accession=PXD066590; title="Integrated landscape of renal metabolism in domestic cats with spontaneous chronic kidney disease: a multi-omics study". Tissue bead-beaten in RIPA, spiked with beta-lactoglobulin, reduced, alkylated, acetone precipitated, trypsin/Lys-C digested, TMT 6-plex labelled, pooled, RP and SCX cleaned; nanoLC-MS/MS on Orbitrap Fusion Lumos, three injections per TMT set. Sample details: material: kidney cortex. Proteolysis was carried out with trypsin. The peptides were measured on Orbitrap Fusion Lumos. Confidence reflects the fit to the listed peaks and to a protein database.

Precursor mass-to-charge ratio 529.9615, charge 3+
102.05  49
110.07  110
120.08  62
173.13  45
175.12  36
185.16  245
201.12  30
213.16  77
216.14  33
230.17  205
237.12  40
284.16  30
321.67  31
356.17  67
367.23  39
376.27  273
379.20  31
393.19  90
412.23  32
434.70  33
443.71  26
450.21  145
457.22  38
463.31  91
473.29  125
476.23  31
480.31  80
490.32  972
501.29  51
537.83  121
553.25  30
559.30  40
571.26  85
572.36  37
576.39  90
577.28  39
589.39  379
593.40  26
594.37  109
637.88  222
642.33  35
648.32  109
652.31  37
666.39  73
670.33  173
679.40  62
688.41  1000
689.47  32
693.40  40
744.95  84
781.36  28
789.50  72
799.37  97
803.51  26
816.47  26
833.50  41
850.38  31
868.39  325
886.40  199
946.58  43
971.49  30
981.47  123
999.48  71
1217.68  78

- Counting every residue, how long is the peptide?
  The peptide has 12 residues.

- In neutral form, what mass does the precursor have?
  The calculation (m/z − 1.00728) × 3 returns 1586.863 Da.

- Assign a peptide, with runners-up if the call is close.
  {"FAHTNVESLVNK[+229.1629]": "near certain, 99%"}

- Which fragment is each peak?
  102.05 imm. E
110.07 imm. H
120.08 imm. F
173.13 internal-SL-CO
185.16 internal-LV-CO
201.12 internal-SL
213.16 internal-LV
230.17 whole tag
356.17 b3
376.27 y1
434.70 b8-H2O++
443.71 b8++
457.22 b4
473.29 y2-NH3
490.32 y2
553.25 b5-H2O
571.26 b5
572.36 y3-NH3
589.39 y3
642.33 a6
652.31 b6-H2O
670.33 b6
781.36 b7-H2O
789.50 y5
799.37 b7
868.39 b8-H2O
886.40 b8
971.49 a9
981.47 b9-H2O
999.48 b9

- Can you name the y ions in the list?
  y1, y2, y3 and y5.

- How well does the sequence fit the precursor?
  Referenced to the computed m/z of 529.9613, the error is +0.5 ppm.

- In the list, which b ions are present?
  b3, b4, b5, b6, b7, b8 and b9.